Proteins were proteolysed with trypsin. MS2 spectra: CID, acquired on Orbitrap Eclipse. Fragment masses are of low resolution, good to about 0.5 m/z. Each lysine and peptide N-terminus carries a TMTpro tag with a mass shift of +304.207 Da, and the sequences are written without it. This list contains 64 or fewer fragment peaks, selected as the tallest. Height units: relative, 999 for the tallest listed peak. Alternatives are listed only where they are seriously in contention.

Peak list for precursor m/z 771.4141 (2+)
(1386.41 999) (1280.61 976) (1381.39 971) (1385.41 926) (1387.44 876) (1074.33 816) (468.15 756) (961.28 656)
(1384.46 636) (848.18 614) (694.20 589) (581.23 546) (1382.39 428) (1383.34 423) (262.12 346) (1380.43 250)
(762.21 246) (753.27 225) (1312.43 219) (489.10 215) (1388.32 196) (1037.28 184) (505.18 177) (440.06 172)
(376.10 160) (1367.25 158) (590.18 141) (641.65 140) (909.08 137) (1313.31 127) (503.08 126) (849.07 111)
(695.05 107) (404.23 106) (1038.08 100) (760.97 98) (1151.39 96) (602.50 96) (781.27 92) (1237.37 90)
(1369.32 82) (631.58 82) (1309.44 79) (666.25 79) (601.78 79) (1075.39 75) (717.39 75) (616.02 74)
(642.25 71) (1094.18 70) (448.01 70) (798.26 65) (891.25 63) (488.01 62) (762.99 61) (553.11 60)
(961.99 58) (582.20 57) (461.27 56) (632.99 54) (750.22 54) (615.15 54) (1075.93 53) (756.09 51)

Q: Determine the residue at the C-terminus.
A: R, arginine.

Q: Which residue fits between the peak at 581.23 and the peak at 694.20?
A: A residue mass of 113.08, that of leucine or isoleucine (L/I), matches the observed gap of 112.97.

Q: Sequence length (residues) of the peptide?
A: A total of 11 residues.

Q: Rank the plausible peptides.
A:
#1 YLLSQQGGESR 99%

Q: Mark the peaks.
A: {"y(2)": 262.12, "a(1)": 440.06, "y(4)": 448.01, "b(1)": 468.15, "y(5)-NH3": 488.01, "y(5)": 505.18, "a(2)": 553.11, "b(2)": 581.23, "b(2)+i": 582.20, "y(6)-H2O": 615.15, "y(6)-NH3": 616.02, "y(6)": 632.99, "a(3)": 666.25, "b(3)": 694.20, "b(3)+i": 695.05, "a(4)": 753.27, "y(7)": 760.97, "parent-H2O(2+)": 762.21, "b(4)": 781.27, "y(8)": 848.18, "y(8)+i": 849.07, "b(5)-H2O": 891.25, "y(9)": 961.28, "b(6)": 1037.28, "y(10)": 1074.33, "y(10)+i": 1075.39, "b(8)": 1151.39, "b(9)": 1280.61}